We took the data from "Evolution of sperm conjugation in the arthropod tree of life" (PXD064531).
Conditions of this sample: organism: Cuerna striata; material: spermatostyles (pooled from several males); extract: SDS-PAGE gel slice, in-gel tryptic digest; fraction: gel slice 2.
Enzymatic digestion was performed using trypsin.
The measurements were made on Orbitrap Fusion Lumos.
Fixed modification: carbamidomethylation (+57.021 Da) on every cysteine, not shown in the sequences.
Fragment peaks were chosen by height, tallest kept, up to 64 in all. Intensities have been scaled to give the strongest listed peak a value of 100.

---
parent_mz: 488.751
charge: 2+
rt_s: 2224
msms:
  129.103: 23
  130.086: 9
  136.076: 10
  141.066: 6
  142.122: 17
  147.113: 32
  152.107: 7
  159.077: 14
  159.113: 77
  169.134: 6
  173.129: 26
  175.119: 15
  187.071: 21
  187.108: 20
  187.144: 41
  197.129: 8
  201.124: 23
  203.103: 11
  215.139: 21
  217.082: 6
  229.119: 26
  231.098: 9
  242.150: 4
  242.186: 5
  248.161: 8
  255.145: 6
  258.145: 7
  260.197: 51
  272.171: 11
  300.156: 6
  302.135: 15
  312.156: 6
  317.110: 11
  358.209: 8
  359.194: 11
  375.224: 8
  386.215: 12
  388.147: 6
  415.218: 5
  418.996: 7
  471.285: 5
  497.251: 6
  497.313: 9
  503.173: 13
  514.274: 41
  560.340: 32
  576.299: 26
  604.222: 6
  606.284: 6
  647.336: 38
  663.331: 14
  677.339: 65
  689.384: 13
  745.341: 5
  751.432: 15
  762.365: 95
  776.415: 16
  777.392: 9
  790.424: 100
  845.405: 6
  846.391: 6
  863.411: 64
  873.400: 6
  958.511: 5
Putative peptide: LTDASNDLK
ID confidence: 99%
PTMs: none | Elemental formula: C40H69N11O17 | Theoretical neutral mass: 975.4873 Da | Cleavages seen: 7 of 8 | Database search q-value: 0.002 | Source protein: Citrate synthase (g.23397, A0A1B6FW63) | Location: 28-36 | Peptide ends: one end was not made by the enzyme
Fragment ions:
- 147.113: y1
- 260.197: y2
- 375.224: y3
- 576.299: y5
- 647.336: y6
- 762.365: y7
- 863.411: y8
- 215.139: b2
- 129.103: y1-H2O
- 130.086: y1-NH3
- 242.186: y2-H2O
- 745.341: y7-NH3
- 845.405: y8-H2O
- 846.391: y8-NH3
- 197.129: b2-H2O
- 312.156: b3-H2O
- 187.144: a2
- 317.110: internal SND
- 388.147: internal DASN